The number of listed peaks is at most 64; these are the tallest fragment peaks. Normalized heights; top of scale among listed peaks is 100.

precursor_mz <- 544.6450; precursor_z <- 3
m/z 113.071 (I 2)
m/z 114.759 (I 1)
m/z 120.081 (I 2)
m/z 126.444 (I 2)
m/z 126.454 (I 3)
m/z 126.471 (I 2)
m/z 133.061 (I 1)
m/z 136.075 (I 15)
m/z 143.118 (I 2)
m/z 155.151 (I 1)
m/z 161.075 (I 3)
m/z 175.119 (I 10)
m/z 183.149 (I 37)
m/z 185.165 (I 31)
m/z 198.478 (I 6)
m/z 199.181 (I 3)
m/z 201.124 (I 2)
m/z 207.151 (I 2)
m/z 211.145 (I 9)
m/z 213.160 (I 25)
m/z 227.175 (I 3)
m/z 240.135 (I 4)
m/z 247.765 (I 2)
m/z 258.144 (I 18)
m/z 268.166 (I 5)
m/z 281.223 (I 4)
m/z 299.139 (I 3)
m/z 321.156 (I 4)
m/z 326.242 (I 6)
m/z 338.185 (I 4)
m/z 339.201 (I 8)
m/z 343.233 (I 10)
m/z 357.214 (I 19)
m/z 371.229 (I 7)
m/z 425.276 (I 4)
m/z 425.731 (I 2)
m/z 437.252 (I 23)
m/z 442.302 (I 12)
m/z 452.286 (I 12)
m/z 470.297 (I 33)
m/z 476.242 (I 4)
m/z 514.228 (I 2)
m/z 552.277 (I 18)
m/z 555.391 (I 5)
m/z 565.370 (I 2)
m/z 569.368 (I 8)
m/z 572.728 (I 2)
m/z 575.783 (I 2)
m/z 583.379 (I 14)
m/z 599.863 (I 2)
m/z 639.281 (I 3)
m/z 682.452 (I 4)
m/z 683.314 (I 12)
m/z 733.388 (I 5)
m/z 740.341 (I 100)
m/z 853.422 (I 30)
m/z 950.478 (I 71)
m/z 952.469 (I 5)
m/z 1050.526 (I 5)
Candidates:
* IVLSGIVPIGMDVYR	secure
Precursor mass error: +0.9 ppm
Matched intensity: 84%
Organism: Sordaria macrospora
Interpreted peaks:
Y immonium: 136.075
y1: 175.119
internal-PI-28: 183.149
a2: 185.165
internal-LS: 201.124
internal-PI: 211.145
b2: 213.160
internal-LSG-18: 240.135
internal-LSG: 258.144
internal-PIG: 268.166
y2-17: 321.156
b3: 326.242
y2: 338.185
internal-VLSG: 357.214
internal-LSGI: 371.229
y3: 437.252
a5: 442.302
b5-18: 452.286
b5: 470.297
y4: 552.277
a6: 555.391
b6-18: 565.370
b6: 583.379
b7: 682.452
y5: 683.314
y6: 740.341
y7: 853.422
y8: 950.478

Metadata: The sample was taken from Sordaria macrospora. Digested with trypsin.